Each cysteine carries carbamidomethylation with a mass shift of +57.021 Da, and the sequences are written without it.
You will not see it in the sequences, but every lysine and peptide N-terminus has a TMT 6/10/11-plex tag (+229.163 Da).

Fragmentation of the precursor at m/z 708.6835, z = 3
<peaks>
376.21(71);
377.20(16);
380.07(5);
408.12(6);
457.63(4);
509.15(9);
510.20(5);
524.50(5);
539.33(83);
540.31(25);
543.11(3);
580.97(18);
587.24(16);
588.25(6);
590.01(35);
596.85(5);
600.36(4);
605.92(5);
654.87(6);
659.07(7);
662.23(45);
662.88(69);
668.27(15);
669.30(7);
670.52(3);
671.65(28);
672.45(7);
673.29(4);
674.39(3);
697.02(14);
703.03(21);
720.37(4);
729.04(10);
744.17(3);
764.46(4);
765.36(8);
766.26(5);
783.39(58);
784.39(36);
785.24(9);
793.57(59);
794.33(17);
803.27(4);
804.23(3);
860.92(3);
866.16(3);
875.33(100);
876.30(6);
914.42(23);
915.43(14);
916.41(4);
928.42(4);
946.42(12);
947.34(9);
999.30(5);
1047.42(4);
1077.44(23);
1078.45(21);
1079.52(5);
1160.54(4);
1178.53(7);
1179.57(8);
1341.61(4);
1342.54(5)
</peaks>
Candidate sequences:
#1 NNEPVMYTYDEYK: 99%
Theoretical neutral mass: 2123.0287 Da | Share of listed intensity explained: 70% | Bond coverage: 7 of 12 | Residues the ladder does not order: N1-E3, P4-M6, Y9-D10
Matched peaks:
<peaks>
376.21(71) (y1);
377.20(16) (y1 isotope);
380.07(5) (?);
408.12(6) (?);
457.63(4) (b6++);
509.15(9) (?);
510.20(5) (?);
524.50(5) (?);
539.33(83) (y2);
540.31(25) (y2 isotope);
543.11(3) (?);
580.97(18) (b8-H2O++);
587.24(16) (b3);
588.25(6) (b3 isotope);
590.01(35) (b8++);
596.85(5) (?);
600.36(4) (?);
605.92(5) (y7++);
654.87(6) (?);
659.07(7) (?);
662.23(45) (b9-H2O++ or y8-H2O++);
662.88(69) (?);
668.27(15) (y3);
669.30(7) (y3 isotope);
670.52(3) (?);
671.65(28) (y8++ or b9++);
672.45(7) (?);
673.29(4) (?);
674.39(3) (?);
697.02(14) (?);
703.03(21) (parent-H2O+++);
720.37(4) (?);
729.04(10) (b10++);
744.17(3) (?);
764.46(4) (?);
765.36(8) (?);
766.26(5) (?);
783.39(58) (y4 or b5);
784.39(36) (?);
785.24(9) (?);
793.57(59) (b11++);
794.33(17) (?);
803.27(4) (?);
804.23(3) (?);
860.92(3) (?);
866.16(3) (?);
875.33(100) (b12++);
876.30(6) (?);
914.42(23) (b6);
915.43(14) (b6 isotope);
916.41(4) (?);
928.42(4) (y5-H2O);
946.42(12) (y5);
947.34(9) (y5 isotope);
999.30(5) (?);
1047.42(4) (y6);
1077.44(23) (b7);
1078.45(21) (?);
1079.52(5) (?);
1160.54(4) (b8-H2O);
1178.53(7) (b8);
1179.57(8) (?);
1341.61(4) (?);
1342.54(5) (?)
</peaks>

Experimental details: The sample is from Homo sapiens. The proteins underwent trypsin digestion. Instrument and fragmentation method: Orbitrap Fusion, CID. Fragment masses are of low resolution, good to about 0.5 m/z.